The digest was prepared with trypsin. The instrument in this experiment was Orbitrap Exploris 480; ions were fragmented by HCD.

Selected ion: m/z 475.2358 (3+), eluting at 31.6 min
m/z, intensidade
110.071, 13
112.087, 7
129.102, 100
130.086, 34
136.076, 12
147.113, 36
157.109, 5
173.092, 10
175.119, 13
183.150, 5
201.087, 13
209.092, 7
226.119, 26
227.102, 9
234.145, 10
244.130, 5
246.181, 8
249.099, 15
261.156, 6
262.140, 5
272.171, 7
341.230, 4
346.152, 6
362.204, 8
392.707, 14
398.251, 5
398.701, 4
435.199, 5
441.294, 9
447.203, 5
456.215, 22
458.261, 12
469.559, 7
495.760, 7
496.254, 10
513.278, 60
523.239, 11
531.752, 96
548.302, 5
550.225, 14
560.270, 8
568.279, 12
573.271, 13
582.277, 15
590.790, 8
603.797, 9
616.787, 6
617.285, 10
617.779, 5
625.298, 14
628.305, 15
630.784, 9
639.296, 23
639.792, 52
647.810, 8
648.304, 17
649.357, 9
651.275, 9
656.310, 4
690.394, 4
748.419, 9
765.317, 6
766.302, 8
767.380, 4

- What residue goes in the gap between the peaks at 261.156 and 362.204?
  The interval measures 101.048 and matches threonine (T), residue mass 101.048.

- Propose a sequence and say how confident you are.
  RLAGDDRYDTNK (99%)

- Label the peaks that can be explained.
  m/z 112.087: Imm-R-NH3
m/z 129.102: y1-H2O
m/z 130.086: y1-NH3
m/z 136.076: Imm-Y
m/z 147.113: y1
m/z 173.092: y3-NH3^2+
m/z 244.130: y2-NH3
m/z 261.156: y2
m/z 341.230: b3
m/z 362.204: y3
m/z 392.707: b7^2+
m/z 398.251: b4
m/z 398.701: y6^2+
m/z 435.199: int(DRY)
m/z 456.215: y7^2+
m/z 469.559: prec-NH3^3+
m/z 496.254: b5-NH3
m/z 513.278: b5
m/z 523.239: b9-NH3^2+
m/z 531.752: b9^2+
m/z 550.225: int(DDRY)
m/z 573.271: b10-H2O^2+
m/z 582.277: b10^2+
m/z 625.298: y11-H2O^2+
m/z 628.305: b6
m/z 630.784: b11-NH3^2+
m/z 639.296: b11^2+
m/z 767.380: b7-NH3